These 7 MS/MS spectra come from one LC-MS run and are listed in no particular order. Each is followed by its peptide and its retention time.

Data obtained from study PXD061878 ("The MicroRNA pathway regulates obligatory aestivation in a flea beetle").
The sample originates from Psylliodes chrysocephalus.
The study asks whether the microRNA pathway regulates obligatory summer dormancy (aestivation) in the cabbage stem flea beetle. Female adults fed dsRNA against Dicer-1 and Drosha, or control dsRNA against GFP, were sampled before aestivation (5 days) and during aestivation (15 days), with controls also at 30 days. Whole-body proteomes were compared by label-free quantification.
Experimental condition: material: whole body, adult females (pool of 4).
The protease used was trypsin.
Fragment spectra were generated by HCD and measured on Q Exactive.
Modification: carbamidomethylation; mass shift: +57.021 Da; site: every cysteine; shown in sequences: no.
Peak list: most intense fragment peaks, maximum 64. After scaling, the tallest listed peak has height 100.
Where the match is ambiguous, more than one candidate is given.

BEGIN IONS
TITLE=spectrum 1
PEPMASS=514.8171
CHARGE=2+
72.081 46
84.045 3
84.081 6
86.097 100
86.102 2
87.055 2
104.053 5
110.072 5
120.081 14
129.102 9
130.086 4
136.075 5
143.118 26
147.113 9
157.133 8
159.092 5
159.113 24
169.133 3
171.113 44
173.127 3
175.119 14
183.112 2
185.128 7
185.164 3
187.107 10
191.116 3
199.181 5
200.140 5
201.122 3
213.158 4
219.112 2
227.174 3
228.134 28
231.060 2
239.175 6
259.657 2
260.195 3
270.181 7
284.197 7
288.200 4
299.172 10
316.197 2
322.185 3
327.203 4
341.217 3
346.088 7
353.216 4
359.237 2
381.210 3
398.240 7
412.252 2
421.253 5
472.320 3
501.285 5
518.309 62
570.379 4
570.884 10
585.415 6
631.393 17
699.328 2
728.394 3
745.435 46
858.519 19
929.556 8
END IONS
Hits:
1. VAINLPVFR | 0.99
Identified fragments:
72.081 imm(V)
86.097 imm(L/I)
87.055 imm(N)
120.081 imm(F)
143.118 a2
157.133 internal AI-CO
171.113 b2
175.119 y1
185.128 internal AI
200.140 internal IN-CO
228.134 internal IN
259.657 y4++
284.197 b3
299.172 internal AIN
316.197 y5++
322.185 y2
341.217 internal INL
381.210 b4-NH3
398.240 b4
412.252 internal AINL
421.253 y3
501.285 y4-NH3
518.309 y4
631.393 y5
745.435 y6
858.519 y7
929.556 y8
Elution time: 56.6 minutes

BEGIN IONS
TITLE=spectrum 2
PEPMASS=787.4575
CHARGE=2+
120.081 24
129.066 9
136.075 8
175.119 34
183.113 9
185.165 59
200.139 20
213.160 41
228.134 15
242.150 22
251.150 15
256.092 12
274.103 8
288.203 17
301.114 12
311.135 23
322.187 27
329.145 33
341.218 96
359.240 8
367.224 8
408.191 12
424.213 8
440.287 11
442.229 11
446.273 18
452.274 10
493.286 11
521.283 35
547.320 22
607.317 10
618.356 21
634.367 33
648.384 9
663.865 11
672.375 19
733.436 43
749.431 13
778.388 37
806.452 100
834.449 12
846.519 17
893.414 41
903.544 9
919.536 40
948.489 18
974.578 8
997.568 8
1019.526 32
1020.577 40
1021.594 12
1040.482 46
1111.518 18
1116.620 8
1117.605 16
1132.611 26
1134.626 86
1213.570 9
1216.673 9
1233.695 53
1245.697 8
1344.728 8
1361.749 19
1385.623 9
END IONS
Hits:
1. VIQVNTIGTFNVIR | 0.99
Identified fragments:
120.081 imm(F)
175.119 y1
185.165 a2
200.139 internal QV-CO
213.160 b2
228.134 internal QV
242.150 internal IQ
288.203 y2
341.218 b3
440.287 b4
648.384 y5
672.375 y12-H2O++
749.431 y6
806.452 y7
919.536 y8
1020.577 y9
1116.620 y10-H2O
1117.605 y10-NH3
1134.626 y10
1216.673 y11-NH3
1233.695 y11
1344.728 y12-NH3
1361.749 y12
Probably co-isolated: EAQILANGAVGIDFR [z=2] - y2 322.187, b3 329.145, b4 442.229, y5 607.317, y8 834.449, y9 948.489, y10 1019.526, y11 1132.611, y12 1245.697
Elution time: 58.5 minutes

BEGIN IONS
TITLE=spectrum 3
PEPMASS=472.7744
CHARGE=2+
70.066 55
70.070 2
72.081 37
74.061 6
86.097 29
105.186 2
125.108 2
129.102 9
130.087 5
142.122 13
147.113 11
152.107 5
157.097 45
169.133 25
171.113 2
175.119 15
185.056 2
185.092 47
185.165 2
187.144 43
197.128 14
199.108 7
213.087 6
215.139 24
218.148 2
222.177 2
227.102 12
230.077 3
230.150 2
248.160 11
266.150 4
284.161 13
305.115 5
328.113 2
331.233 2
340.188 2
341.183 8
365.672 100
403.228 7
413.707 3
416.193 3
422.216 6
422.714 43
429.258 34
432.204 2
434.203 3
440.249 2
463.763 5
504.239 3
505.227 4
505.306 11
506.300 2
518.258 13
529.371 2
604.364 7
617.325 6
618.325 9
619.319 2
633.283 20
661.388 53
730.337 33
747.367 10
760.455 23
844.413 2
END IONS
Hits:
1. SPVGVGSITK | 0.99
Identified fragments:
70.066 imm(P)
72.081 imm(V)
74.061 imm(T)
86.097 imm(L/I)
129.102 y1-H2O
130.087 y1-NH3
147.113 y1
157.097 a2
169.133 internal PV-CO
185.092 b2
187.144 internal IT-CO
197.128 internal PV
215.139 internal IT
230.150 y2-H2O
248.160 y2
266.150 b3-H2O
284.161 b3
341.183 b4
429.258 y9++
440.249 b5
604.364 y6
661.388 y7
760.455 y8
Elution time: 21.8 minutes

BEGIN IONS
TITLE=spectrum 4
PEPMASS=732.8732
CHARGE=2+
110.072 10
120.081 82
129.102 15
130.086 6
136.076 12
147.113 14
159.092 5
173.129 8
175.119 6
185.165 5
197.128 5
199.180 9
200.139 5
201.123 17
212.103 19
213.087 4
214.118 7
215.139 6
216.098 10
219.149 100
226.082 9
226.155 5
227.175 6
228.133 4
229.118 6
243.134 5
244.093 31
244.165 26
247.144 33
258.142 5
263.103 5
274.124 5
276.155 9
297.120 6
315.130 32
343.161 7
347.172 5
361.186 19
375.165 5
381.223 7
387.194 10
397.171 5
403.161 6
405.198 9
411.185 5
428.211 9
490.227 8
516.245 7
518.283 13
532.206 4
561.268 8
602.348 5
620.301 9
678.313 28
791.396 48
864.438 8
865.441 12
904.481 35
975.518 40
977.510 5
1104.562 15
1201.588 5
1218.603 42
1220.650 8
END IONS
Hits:
1. FVNEAILCLEEK | 0.99
Identified fragments:
120.081 imm(F)
129.102 y1-H2O
130.086 y1-NH3
147.113 y1
199.180 internal IL-CO
214.118 internal VN
215.139 internal LE-CO
216.098 internal NE-CO
219.149 a2
226.082 internal NE-H2O
227.175 internal IL
243.134 internal LE
244.093 internal NE
247.144 b2
258.142 y2-H2O
274.124 internal LC
276.155 y2
297.120 internal NEA-H2O
315.130 internal NEA
343.161 internal VNE
361.186 b3
405.198 y3
428.211 internal NEAI
490.227 b4
516.245 internal LCLE
518.283 y4
532.206 internal CLEE
561.268 b5
678.313 y5
791.396 y6
904.481 y7
975.518 y8
1104.562 y9
1201.588 y10-NH3
1218.603 y10
Elution time: 52.9 minutes

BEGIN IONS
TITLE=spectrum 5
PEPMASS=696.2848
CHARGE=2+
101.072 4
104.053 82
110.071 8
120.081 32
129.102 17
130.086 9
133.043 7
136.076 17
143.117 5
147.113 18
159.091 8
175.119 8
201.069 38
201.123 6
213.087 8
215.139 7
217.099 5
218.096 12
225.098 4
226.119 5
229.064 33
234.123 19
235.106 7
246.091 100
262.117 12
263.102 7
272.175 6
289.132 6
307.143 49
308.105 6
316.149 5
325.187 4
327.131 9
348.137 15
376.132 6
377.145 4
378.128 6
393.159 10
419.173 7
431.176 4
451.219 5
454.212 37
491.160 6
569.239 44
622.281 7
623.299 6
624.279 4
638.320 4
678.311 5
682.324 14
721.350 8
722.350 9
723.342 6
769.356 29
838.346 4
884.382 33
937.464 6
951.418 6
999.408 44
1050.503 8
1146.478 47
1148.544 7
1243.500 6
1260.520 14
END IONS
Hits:
1. MNFDDSIDFCK | 0.99
Identified fragments:
104.053 imm(M)
120.081 imm(F)
129.102 y1-H2O
130.086 y1-NH3
133.043 imm(C(cam))
147.113 y1
201.123 internal SI
218.096 a2
229.064 b2-NH3
234.123 internal NF-CO
235.106 internal FD-CO
246.091 b2
262.117 internal NF
263.102 internal FD
289.132 y2-H2O
307.143 y2
308.105 internal FC
316.149 internal DSI
376.132 b3-NH3
377.145 internal NFD
378.128 internal FDD
393.159 b3
431.176 internal DDSI
454.212 y3
491.160 b4-NH3
569.239 y4
682.324 y5
769.356 y6
884.382 y7
999.408 y8
1146.478 y9
1243.500 y10-NH3
1260.520 y10
Elution time: 49.6 minutes

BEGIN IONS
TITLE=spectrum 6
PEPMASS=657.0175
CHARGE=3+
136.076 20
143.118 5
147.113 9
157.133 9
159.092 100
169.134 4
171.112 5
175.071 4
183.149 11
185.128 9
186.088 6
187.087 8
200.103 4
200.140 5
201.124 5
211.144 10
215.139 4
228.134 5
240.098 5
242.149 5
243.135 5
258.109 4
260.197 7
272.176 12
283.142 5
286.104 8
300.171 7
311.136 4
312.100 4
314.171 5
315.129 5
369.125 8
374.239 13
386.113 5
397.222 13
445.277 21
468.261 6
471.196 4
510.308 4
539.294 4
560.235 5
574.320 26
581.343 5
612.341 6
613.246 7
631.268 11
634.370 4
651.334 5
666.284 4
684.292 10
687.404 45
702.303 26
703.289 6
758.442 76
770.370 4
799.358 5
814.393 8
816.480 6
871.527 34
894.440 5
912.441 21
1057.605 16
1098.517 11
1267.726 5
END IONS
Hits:
1. SSEQGAAAPLWLALEANLK | 0.99
Identified fragments:
147.113 y1
157.133 internal LA-CO
159.092 imm(W)
175.071 b2
183.149 internal PL-CO
185.128 internal LA
186.088 internal QG
200.103 internal GAA
200.140 internal NL-CO
211.144 internal PL
215.139 internal LE-CO
228.134 internal NL
240.098 internal EQ-H2O
243.135 internal LE
258.109 internal EQ
260.197 y2
272.176 internal LW-CO
286.104 b3-H2O
300.171 internal LW
314.171 internal ALE
315.129 internal EQG
374.239 y3
397.222 internal PLW
445.277 y4
468.261 internal APLW
510.308 internal PLWL
560.235 b6
574.320 y5
581.343 internal PLWLA
631.268 b7
634.370 y11++
684.292 b8-H2O
687.404 y6
702.303 b8
758.442 y7
799.358 b9
871.527 y8
894.440 b10-H2O
912.441 b10
1057.605 y9
1098.517 b11
Elution time: 78.2 minutes

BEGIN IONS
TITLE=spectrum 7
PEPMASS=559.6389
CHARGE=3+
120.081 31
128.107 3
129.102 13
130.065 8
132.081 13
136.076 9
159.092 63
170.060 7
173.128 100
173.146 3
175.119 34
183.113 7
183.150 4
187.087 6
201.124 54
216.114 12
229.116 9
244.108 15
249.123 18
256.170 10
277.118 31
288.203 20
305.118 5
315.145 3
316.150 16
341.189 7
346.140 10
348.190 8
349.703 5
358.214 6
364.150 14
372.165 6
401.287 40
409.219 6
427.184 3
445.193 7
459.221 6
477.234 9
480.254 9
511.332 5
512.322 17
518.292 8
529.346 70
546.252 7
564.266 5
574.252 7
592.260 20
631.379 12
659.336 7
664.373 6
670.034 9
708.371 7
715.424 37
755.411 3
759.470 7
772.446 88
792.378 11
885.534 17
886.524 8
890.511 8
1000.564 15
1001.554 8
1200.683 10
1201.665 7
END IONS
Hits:
1. TVFESLDIGWQLLR | 0.99
Identified fragments:
120.081 imm(F)
159.092 imm(W)
173.128 a2
175.119 y1
183.113 b2-H2O
201.124 b2
216.114 internal GW-CO
229.116 internal LD
244.108 internal GW
249.123 internal FE-CO
277.118 internal FE
288.203 y2
315.145 internal WQ
316.150 internal SLD
346.140 internal FES-H2O
348.190 b3
349.703 y5-NH3++
358.214 y5++
364.150 internal FES
372.165 internal GWQ
401.287 y3
445.193 internal ESLD
459.221 b4-H2O
477.234 b4
511.332 y4-H2O
512.322 y4-NH3
529.346 y4
546.252 b5-H2O
564.266 b5
659.336 b6-H2O
715.424 y5
772.446 y6
792.378 b7
885.534 y7
1000.564 y8
1200.683 y10
Elution time: 82.1 minutes